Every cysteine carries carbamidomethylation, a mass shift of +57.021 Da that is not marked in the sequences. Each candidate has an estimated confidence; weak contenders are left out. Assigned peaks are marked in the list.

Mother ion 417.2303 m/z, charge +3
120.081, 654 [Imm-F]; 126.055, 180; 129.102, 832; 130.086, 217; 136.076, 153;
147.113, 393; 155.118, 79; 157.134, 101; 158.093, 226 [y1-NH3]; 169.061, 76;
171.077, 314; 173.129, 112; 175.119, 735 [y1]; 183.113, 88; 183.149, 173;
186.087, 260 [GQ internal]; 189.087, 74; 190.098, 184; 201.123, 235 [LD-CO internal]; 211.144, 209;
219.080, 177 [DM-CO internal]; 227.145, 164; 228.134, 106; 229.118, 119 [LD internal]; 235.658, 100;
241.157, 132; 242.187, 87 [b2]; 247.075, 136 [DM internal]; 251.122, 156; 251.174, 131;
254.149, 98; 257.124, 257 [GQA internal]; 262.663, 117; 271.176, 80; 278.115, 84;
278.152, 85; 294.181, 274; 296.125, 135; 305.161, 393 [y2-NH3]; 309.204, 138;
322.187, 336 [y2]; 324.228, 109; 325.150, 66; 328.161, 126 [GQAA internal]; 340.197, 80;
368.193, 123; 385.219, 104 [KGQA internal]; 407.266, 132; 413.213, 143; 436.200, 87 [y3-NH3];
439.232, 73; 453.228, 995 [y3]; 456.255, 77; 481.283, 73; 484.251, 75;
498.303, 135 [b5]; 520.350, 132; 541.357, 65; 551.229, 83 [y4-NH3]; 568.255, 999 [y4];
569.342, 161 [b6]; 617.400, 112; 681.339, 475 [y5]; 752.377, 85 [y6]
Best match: LKGQAALDMFR
How sure: 98%
Molecular formula: C55H92N16O15S | Calculated mass: 1248.6649 Da | Bond coverage: 7 of 10 | Protein: Lipoprotein (TDE_1190, Q73NG3) | Residues whose order the peaks leave open: L1-K2, G3-A5

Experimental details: The sample was prepared from Treponema denticola ATCC 35405. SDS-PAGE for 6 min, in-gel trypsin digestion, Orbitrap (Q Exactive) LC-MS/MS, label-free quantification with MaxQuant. Conditions of this sample: strain: ATCC 35405. Proteins were subjected to digestion with trypsin. Run on Q Exactive, fragmented with HCD.